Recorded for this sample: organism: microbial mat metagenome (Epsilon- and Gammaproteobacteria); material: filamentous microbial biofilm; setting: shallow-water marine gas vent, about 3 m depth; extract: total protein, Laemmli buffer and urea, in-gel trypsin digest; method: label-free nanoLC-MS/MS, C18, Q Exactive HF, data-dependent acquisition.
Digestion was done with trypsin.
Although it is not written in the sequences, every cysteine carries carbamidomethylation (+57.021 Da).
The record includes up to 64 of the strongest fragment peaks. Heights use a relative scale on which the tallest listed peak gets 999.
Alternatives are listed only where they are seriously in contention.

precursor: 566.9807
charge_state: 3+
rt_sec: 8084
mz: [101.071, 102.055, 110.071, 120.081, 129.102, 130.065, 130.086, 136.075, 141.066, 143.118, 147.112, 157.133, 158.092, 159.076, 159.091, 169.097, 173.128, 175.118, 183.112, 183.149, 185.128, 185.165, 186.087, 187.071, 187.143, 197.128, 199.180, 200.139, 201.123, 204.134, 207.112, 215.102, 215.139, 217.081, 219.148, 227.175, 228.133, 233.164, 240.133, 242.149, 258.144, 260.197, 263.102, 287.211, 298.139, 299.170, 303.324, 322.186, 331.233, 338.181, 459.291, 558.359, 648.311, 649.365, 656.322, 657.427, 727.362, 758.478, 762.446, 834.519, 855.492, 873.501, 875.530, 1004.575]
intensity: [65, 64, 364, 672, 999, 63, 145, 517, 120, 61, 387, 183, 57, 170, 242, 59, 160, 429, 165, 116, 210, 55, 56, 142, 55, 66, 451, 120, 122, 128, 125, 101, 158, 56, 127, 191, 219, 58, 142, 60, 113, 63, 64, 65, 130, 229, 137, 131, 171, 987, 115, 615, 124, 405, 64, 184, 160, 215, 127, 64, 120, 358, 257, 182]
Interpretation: IIGQDEAVDTVVQAIK, 99%
Formula: C74H127N19O26; Theoretical neutral mass: 1697.9200 Da; Error: +0.2 ppm; Explained intensity: 36%; Cleavages seen: 11 of 15; Measured neutral mass: 1697.920 Da; Stretches of unproven order: G3-E6
Matched peaks:
- 129.102: y1-H2O
- 558.359: y5
- 199.180: a2
- 147.112: y1
- 873.501: y8
- 299.170: int(IGQ)
- 758.478: y7
- 227.175: b2
- 657.427: y6
- 331.233: y3
- 727.362: b7
- 130.086: y1-NH3
- 855.492: y8-H2O
- 459.291: y4
- 101.071: immonium Q
- 656.322: b6
- 102.055: immonium E
- 260.197: y2